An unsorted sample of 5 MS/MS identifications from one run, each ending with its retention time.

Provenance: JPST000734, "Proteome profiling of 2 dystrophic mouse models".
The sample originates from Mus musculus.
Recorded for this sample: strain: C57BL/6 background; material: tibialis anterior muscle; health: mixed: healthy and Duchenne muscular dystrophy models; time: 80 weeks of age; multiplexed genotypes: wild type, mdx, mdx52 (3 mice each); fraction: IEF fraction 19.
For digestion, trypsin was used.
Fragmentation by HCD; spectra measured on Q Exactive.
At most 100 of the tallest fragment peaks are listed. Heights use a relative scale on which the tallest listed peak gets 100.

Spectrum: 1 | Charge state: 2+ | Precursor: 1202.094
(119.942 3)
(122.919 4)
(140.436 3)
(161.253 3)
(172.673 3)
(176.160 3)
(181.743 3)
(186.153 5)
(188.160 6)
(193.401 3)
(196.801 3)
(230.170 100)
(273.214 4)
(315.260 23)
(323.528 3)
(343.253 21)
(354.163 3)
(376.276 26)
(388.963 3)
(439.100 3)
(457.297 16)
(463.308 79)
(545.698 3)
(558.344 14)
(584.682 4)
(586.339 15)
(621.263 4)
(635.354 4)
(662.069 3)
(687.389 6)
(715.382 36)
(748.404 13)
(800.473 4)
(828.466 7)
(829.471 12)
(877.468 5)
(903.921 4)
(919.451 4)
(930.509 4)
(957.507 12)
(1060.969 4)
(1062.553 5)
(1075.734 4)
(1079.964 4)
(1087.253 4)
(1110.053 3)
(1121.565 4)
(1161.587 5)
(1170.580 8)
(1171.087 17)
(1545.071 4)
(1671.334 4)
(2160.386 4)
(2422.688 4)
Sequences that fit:
1) (+229.16)-INEELESQYQQSM(+15.99)DSK(+229.16), probability 0.99
Ion assignments:
230.170	intact tag
315.260	a1
343.253	b1
376.276	y1
457.297	b2
463.308	y2
558.344	a3
586.339	b3
687.389	a4
715.382	b4
748.404	y5-CH4SO
800.473	a5
828.466	b5
957.507	b6
Elution time: 40.5 minutes

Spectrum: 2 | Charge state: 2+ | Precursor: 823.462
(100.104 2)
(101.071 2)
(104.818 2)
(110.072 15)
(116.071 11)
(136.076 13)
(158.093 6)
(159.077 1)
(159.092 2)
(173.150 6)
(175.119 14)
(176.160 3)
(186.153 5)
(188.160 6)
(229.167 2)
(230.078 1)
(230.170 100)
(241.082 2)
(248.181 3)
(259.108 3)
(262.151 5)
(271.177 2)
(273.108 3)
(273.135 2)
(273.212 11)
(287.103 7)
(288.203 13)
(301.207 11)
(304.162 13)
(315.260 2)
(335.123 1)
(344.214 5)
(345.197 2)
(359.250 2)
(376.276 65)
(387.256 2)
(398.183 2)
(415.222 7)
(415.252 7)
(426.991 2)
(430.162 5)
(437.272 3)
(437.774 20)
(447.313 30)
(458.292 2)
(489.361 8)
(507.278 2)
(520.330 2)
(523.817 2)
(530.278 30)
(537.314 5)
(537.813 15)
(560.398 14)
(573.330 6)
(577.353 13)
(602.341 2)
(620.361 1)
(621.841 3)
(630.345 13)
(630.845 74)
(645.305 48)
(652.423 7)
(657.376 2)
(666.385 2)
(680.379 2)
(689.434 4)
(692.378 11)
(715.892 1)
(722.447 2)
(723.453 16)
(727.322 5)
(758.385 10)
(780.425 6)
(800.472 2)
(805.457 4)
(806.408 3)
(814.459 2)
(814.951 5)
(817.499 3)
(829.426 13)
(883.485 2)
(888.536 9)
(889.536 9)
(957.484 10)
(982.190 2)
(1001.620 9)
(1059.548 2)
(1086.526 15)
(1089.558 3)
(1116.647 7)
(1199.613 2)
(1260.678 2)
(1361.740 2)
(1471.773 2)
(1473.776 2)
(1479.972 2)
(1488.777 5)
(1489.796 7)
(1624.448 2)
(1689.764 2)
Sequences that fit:
1) (+229.16)-ANDDIAQEIAK(+229.16), probability 0.99
Ion assignments:
101.071	imm Q
230.170	intact tag
273.212	a1
301.207	b1
359.250	y1-NH3
376.276	y1
387.256	a2
415.252	b2
447.313	y2
530.278	b3
560.398	y3
645.305	b4
689.434	y4
758.385	b5
800.472	y5-NH3
814.459	precursor-H2O++
814.951	precursor-NH3++
817.499	y5
829.426	b6
888.536	y6
889.536	y6 iso1
957.484	b7
1001.620	y7
1086.526	b8
1116.647	y8
1199.613	b9
Elution time: 40.8 minutes

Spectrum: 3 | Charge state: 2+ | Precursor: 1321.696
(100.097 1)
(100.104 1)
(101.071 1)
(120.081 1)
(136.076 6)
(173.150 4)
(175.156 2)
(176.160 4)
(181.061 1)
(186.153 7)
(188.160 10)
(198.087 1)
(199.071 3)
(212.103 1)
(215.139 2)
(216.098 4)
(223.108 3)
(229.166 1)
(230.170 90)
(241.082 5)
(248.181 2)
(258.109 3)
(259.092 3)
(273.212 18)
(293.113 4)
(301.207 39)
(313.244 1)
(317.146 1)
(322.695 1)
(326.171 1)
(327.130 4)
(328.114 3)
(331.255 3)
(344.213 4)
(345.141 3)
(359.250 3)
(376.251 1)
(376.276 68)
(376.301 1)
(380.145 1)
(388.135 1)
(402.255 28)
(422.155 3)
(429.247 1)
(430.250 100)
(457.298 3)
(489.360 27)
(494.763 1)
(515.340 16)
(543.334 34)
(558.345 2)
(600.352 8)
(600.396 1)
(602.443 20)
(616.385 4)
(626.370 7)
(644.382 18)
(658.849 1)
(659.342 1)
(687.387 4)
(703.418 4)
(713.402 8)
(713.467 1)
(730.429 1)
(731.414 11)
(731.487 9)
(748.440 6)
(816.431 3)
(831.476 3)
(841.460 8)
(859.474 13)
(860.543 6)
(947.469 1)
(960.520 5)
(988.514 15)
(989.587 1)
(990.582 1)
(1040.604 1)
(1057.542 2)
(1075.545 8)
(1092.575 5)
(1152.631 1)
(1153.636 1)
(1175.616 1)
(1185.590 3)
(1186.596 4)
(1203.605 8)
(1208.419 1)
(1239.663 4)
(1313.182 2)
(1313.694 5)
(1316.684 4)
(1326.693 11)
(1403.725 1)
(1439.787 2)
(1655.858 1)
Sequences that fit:
1) (+229.16)-AEITSQESQISSYEEELLK(+229.16), probability 0.99
Ion assignments:
101.071	imm Q
136.076	imm Y
198.087	internal SQ-H2O
215.139	internal IT
216.098	internal SQ
230.170	intact tag
241.082	internal EE-H2O
258.109	internal QE
259.092	internal EE
273.212	a1
293.113	internal YE
301.207	b1
317.146	internal TSQ
327.130	internal SQE-H2O
345.141	internal SQE
359.250	y1-NH3
376.276	y1
380.145	internal SYE
388.135	internal EEE
402.255	a2
422.155	internal YEE
430.250	b2
489.360	y2
515.340	a3
543.334	b3
602.443	y3
616.385	a4
626.370	b4-H2O
644.382	b4
703.418	a5
713.402	b5-H2O
731.414	b5
731.487	y4
831.476	a6
841.460	b6-H2O
859.474	b6
960.520	a7
988.514	b7
1057.542	b8-H2O
1075.545	b8
1152.631	y7
1153.636	y7 iso1
1175.616	a9
1185.590	b9-H2O
1186.596	b9-H2O iso1
1203.605	b9
1239.663	y8
1313.182	precursor-NH3++
1313.694	precursor-NH3++ iso1
1316.684	b10
1326.693	y9
1403.725	b11
1439.787	y10
Elution time: 54.3 minutes

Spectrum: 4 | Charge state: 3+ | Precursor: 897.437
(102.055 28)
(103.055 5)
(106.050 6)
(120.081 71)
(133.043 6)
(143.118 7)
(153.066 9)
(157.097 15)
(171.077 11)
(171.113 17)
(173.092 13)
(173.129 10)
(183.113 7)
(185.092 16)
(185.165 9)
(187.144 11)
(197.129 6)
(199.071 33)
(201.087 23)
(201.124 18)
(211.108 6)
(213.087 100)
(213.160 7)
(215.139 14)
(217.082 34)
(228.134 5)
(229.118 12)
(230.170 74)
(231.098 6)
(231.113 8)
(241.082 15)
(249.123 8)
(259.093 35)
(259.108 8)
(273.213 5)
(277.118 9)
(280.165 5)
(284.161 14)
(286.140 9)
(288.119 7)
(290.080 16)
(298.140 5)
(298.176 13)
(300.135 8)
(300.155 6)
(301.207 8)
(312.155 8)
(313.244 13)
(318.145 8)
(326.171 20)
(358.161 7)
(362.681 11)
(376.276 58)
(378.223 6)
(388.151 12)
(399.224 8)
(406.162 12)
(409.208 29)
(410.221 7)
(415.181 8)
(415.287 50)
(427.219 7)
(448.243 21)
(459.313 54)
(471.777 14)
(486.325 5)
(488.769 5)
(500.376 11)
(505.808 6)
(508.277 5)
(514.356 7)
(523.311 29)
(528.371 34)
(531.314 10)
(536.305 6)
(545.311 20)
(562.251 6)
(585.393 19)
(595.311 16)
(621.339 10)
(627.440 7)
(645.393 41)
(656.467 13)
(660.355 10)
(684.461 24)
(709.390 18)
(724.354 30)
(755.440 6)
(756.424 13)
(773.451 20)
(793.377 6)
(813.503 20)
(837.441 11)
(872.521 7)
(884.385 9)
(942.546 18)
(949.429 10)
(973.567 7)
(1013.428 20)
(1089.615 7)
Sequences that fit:
1) (+229.16)-AM(+15.99)FEC(+57.02)EVSEPDITVQWM(+15.99)K(+229.16), probability 0.99
Ion assignments:
102.055	imm E
120.081	imm F
133.043	imm C(cam)
230.170	intact tag
273.213	a1
301.207	b1
376.276	y1
448.243	b2
459.313	y2-CH4SO
523.311	y2
531.314	b3-CH4SO
595.311	b3
645.393	y3-CH4SO
660.355	b4-CH4SO
709.390	y3
724.354	b4
773.451	y4-CH4SO
837.441	y4
872.521	y5-CH4SO
884.385	b5
949.429	b6-CH4SO
973.567	y6-CH4SO
1013.428	b6
Elution time: 52.8 minutes

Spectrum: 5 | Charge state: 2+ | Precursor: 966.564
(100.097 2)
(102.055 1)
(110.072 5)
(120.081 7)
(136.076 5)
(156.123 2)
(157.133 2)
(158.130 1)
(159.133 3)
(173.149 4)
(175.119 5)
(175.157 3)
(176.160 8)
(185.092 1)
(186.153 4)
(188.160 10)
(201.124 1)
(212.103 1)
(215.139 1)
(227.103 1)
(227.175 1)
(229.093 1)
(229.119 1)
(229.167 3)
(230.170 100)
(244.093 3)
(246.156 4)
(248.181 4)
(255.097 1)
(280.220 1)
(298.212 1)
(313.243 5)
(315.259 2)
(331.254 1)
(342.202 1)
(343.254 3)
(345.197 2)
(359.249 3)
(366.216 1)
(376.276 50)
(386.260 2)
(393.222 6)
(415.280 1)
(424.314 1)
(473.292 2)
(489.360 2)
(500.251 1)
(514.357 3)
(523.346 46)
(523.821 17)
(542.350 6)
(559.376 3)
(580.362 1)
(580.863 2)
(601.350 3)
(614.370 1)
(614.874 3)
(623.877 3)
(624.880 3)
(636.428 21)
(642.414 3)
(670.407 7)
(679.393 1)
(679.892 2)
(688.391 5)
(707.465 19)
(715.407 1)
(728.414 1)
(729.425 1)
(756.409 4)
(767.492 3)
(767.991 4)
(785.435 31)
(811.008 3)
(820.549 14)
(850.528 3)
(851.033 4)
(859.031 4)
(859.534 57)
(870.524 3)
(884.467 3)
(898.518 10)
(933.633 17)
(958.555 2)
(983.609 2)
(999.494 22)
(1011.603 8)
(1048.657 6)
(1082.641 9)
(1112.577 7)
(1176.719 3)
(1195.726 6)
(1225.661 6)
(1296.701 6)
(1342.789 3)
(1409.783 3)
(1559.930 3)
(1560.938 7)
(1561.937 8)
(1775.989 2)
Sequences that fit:
1) (+42.01)-GDPSK(+229.16)QDILAIFK(+229.16), probability 0.99
Ion assignments:
120.081	imm F
185.092	internal PS
201.124	internal DI-CO
227.175	internal IL
229.119	internal DI
230.170	intact tag
244.093	internal QD
298.212	internal ILA
342.202	internal DIL
359.249	y1-NH3
376.276	y1
500.251	b7++
523.346	y2
542.350	internal PSK(+229.16)
601.350	internal K(+229.16)QD
636.428	y3
670.407	internal PSK(+229.16)Q
707.465	y4
728.414	a5
756.409	b5
767.492	y9++
767.991	y9++ iso1
785.435	internal PSK(+229.16)QD
811.008	y10++
820.549	y5
850.528	y11-H2O++
851.033	y11-H2O++ iso1
859.534	y11++
884.467	b6
898.518	internal PSK(+229.16)QDI
933.633	y6
999.494	b7
1048.657	y7
1112.577	b8
1176.719	y8
1225.661	b9
1296.701	b10
1409.783	b11
Elution time: 58.6 minutes